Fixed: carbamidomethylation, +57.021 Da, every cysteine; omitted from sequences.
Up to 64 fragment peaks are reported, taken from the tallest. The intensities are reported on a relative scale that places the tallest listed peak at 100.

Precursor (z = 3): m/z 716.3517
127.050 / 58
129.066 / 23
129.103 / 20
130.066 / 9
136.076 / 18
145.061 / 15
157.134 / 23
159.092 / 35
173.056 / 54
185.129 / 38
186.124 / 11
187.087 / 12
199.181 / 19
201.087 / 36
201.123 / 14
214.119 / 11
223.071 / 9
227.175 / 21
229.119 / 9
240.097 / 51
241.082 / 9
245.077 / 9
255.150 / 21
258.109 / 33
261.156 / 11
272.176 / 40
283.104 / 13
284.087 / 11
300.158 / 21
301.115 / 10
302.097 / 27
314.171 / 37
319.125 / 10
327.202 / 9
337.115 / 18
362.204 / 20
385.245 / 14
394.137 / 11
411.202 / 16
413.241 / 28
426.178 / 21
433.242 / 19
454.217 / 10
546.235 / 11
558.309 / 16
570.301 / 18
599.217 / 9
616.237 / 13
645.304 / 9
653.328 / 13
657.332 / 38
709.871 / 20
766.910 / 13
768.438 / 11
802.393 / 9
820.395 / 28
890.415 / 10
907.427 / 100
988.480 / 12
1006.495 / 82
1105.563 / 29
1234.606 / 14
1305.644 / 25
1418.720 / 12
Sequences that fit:
#1 GDEQWILAEVVSYSHATNK - 99%
Modifications: none
Elemental formula: C95H143N25O32
Calculated mass: 2146.0331 Da
Error: +0.1 ppm
Bond coverage: 15 of 18
Source protein: SAGA-associated factor 29 (SGF29, Q96ES7)
Taxon: Homo sapiens
Observed mass: 2146.033 Da
Stretches of unproven order: G1-D2, Q4-W5, N18-K19
Labelled peaks: y8 at 907.43, y9 at 1006.50, b2 at 173.06, internal-EQ-H2O at 240.10, y6 at 657.33, internal-LA at 185.13, internal-LAE at 314.17, internal-AE at 201.09, imm. W at 159.09, internal-EQ at 258.11, y10 at 1105.56, internal-LAEV at 413.24, y7 at 820.40, b3 at 302.10, y12 at 1305.64, internal-LA-CO at 157.13, internal-AEV at 300.16, internal-IL at 227.18, y13++ at 709.87, y3 at 362.20, y1-H2O at 129.10, y4 at 433.24, internal-IL-CO at 199.18, imm. Y at 136.08, y5 at 570.30, a2 at 145.06, y11 at 1234.61, internal-EV-CO at 201.12, y12++ at 653.33, b5 at 616.24, y13 at 1418.72, y9-H2O at 988.48, y2 at 261.16, b3-H2O at 284.09, y8++ at 454.22, internal-DE at 245.08, internal-EV at 229.12

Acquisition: The sample material stems from Homo sapiens. Fragmentation type: HCD.